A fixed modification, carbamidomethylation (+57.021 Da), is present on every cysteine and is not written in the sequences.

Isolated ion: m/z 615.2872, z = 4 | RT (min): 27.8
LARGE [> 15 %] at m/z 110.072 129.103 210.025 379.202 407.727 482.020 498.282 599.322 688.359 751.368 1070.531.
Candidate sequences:
1. KENLEHLGGM[Oxidation]SEASSDGTTHSVR, 60%
Observed mass: 2457.120 Da
Interpreted peaks: imm(H) at 110.072 | y7^2 at 379.202 | y4 at 498.282 | y5 at 599.322 | b6 at 751.368

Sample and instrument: Proteolytic enzyme: trypsin. The spectra come from Q Exactive, and fragmentation was by HCD.